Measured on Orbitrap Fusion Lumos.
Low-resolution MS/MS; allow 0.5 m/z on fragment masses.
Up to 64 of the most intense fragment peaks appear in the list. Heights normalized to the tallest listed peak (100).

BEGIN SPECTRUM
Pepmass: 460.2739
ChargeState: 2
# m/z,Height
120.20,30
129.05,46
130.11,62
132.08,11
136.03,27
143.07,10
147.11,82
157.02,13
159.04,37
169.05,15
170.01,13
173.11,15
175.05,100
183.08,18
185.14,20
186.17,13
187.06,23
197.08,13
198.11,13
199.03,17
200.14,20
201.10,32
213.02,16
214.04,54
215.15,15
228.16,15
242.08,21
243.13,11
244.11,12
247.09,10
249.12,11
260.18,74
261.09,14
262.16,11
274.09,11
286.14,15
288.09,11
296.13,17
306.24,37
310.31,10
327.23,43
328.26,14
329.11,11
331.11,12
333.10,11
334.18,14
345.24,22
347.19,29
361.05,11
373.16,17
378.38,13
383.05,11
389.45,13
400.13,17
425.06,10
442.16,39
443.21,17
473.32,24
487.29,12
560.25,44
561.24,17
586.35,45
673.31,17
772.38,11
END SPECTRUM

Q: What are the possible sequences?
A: FWVNILK, fairly high, 90%; else M[Oxidation]VSKGLLR, very low, 5%

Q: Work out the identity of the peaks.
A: 147.11 y1, 260.18 y2, 129.05 y1-H2O, 586.35 y5, 159.04 W immonium, 306.24 a2, 242.08 y2-H2O, 373.16 y3, 334.18 b2, 487.29 y4, 772.38 y6

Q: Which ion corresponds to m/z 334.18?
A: m/z 334.18 is assigned as b2, that is, the first 2 residues (FW), charge 1+.

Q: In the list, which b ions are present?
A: b2.

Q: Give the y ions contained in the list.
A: y1, y2, y3, y4, y5 and y6.